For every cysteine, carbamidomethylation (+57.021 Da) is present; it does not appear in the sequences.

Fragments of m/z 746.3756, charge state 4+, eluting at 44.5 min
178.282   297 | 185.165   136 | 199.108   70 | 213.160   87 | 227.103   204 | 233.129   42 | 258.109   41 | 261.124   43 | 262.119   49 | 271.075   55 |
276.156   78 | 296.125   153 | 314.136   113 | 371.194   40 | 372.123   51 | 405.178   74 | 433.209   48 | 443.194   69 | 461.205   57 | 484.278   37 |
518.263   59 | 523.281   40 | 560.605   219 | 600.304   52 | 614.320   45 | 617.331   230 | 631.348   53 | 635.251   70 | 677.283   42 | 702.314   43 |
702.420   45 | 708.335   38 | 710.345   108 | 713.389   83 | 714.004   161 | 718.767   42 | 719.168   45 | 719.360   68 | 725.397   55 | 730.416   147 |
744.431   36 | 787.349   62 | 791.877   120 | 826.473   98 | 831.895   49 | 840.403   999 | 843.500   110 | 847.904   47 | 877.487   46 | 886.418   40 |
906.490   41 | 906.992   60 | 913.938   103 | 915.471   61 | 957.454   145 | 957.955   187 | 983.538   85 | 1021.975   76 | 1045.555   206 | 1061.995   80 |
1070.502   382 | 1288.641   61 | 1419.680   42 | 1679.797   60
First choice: LIFNEILPESFPYMNEPTKSNIEEK (99%)
Error: +0.0 ppm
Share of listed intensity explained: 73%
Order taken from the database: L1-E5, N15-E16, P17-K19, S20-E23, E24-K25
Marked peaks:
178.282   297 "?" | 185.165   136 "?" | 199.108   70 "int PT" | 213.160   87 "?" | 227.103   204 "int PE" | 233.129   42 "int PY-CO" | 258.109   41 "?" | 261.124   43 "int PY" | 262.119   49 "int FN" | 271.075   55 "?" |
276.156   78 "y2" | 296.125   153 "int PES-H2O" | 314.136   113 "int PES" | 371.194   40 "?" | 372.123   51 "?" | 405.178   74 "?" | 433.209   48 "?" | 443.194   69 "?" | 461.205   57 "int PESF" | 484.278   37 "?" |
518.263   59 "?" | 523.281   40 "y9++" | 560.605   219 "y14+++" | 600.304   52 "b5-NH3" | 614.320   45 "y5-H2O" | 617.331   230 "b5" | 631.348   53 "?" | 635.251   70 "int PYMNE" | 677.283   42 "?" | 702.314   43 "?" |
702.420   45 "a6" | 708.335   38 "?" | 710.345   108 "y12++" | 713.389   83 "b6-NH3" | 714.004   161 "y18+++" | 718.767   42 "?" | 719.168   45 "?" | 719.360   68 "y6" | 725.397   55 "?" | 730.416   147 "b6" |
744.431   36 "?" | 787.349   62 "?" | 791.877   120 "y13++" | 826.473   98 "b7-NH3" | 831.895   49 "y14-NH3++" | 840.403   999 "y14++" | 843.500   110 "b7" | 847.904   47 "?" | 877.487   46 "?" | 886.418   40 "?" |
906.490   41 "?" | 906.992   60 "?" | 913.938   103 "y15++" | 915.471   61 "?" | 957.454   145 "y16++" | 957.955   187 "y16++ M+1" | 983.538   85 "?" | 1021.975   76 "y17++" | 1045.555   206 "y9" | 1061.995   80 "y18-NH3++" |
1070.502   382 "y18++" | 1288.641   61 "y11" | 1419.680   42 "y12" | 1679.797   60 "y14"

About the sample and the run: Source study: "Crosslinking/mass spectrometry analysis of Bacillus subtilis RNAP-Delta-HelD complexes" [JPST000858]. The sample: organism: Bacillus subtilis; material: purified RNA polymerase complex; genotype: RNAP from helD and rpoE (delta) deletion strain; treatment: delta and HelD added; extract: SEC-enriched crosslinked peptides; fraction: SEC fraction 5. Enzyme used for proteolysis: trypsin. Instrument of acquisition: Orbitrap Fusion Lumos.